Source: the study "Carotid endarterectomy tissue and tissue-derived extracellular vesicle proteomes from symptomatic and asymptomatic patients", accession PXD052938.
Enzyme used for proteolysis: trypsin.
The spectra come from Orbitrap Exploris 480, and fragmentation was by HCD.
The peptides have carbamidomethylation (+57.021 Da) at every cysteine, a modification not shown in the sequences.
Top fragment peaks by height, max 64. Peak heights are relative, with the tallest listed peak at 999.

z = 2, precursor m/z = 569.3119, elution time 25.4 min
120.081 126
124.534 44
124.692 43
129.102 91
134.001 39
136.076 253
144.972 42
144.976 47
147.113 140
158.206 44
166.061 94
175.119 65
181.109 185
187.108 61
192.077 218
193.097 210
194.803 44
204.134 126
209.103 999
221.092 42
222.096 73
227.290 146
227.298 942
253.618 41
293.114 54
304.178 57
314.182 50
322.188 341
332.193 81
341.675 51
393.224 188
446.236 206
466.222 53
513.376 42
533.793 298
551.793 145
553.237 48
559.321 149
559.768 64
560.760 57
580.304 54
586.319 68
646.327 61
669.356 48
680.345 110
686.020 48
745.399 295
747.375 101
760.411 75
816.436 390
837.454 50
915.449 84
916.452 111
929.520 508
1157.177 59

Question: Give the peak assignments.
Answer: 147.113 y1, 204.134 y2, 332.193 y3, 446.236 y4, 559.321 y5, 745.399 y6, 816.436 y7, 929.520 y8, 533.793 y9++, 209.103 b2, 322.188 b3, 393.224 b4, 129.102 y1-H2O, 187.108 y2-NH3, 314.182 y3-H2O, 304.178 b3-H2O, 181.109 a2

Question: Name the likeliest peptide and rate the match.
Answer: AHLAWLNQGK, almost certain

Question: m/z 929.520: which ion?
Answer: Ion y8 is the peak at m/z 929.520: the last 8 residues (LAWLNQGK), charge 1+.

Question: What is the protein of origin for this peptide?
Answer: Ecto-ADP-ribosyltransferase 4 (ART4, Q93070), residues 100 to 109.